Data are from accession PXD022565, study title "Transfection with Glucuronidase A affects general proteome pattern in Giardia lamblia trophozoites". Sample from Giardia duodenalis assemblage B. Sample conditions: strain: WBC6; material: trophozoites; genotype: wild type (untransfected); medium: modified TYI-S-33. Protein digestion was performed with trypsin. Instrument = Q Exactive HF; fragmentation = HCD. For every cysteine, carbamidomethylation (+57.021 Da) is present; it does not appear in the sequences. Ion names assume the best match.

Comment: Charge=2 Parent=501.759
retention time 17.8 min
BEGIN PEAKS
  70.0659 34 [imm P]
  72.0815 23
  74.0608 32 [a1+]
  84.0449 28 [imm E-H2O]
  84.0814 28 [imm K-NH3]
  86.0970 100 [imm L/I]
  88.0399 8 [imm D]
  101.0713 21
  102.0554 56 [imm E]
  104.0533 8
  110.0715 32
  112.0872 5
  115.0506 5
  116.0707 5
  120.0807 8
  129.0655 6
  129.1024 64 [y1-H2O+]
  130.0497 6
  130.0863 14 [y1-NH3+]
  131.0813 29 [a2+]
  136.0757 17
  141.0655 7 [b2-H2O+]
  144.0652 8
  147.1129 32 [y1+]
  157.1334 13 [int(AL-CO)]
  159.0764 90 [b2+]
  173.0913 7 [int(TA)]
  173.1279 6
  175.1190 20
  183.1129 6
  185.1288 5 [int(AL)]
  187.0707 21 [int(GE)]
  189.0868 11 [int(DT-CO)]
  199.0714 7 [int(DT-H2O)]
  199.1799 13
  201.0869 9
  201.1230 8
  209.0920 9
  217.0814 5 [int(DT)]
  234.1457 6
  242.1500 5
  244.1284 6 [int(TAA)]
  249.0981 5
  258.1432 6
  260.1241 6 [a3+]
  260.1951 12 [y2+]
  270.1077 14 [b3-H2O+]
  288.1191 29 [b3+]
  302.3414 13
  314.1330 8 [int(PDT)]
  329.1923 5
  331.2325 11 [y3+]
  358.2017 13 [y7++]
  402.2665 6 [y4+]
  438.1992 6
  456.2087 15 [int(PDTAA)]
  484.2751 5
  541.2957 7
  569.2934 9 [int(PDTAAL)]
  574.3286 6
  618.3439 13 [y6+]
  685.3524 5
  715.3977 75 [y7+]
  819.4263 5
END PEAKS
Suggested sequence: TGEPDTAALK (0.99)
Elemental formula: C42H71N11O17
Theoretical neutral mass: 1001.5029 Da
Cleavages seen: 7 of 9
Observed mass: 1001.503 Da
Order not fixed by the main ion series: T1-G2, D5-T6